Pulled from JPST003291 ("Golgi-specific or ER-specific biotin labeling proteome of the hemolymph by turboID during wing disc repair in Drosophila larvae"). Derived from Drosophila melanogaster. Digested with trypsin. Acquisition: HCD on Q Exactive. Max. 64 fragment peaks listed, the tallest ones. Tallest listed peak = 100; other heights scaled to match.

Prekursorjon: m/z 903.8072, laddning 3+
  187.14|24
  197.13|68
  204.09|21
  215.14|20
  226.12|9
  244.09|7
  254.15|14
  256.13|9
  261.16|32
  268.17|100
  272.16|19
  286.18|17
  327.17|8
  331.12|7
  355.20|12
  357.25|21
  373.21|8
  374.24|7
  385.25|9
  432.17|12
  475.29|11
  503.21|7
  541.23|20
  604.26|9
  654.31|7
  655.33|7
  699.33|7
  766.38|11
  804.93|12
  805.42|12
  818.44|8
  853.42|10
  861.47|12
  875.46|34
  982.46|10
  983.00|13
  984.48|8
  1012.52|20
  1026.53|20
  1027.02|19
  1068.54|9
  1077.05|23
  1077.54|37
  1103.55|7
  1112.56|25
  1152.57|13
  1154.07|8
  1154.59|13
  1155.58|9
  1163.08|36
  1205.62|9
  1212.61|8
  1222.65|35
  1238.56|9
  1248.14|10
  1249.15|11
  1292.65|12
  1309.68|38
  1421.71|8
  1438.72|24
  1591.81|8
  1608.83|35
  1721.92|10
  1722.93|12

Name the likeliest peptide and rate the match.
* ITAVTATSNEIK(ac)ESPLHGTQNTINK: 99%

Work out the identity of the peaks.
a2 187.14, b2-H2O 197.13, b2 215.14, int. NE 244.09, int. TAV-H2O 254.15, y2 261.16, b3-H2O 268.17, int. TAV 272.16, b3 286.18, int. SNE 331.12, a4 357.25, int. TAVT 373.21, y3 374.24, b4 385.25, int. TSNE 432.17, y4 475.29, y14^2 804.93, y7 818.44, y15^2 861.47, y8 875.46, y17^2 983.00, y9 1012.52, y18^2 1026.53, y19-NH3^2 1068.54, y19^2 1077.05, y19^2+i 1077.54, y20-H2O^2 1103.55, y20^2 1112.56, y21-H2O^2 1154.07, y21^2 1163.08, y11-NH3 1205.62, y22^2 1212.61, y11 1222.65, y23^2 1248.14, y12-NH3 1292.65, y12 1309.68, y13-NH3 1421.71, y13 1438.72, y14-NH3 1591.81, y14 1608.83, y15 1721.92, y15+i 1722.93

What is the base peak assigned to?
Identity of m/z 268.17: b3-H2O - the first 3 residues (ITA), charge 1+ after loss of water.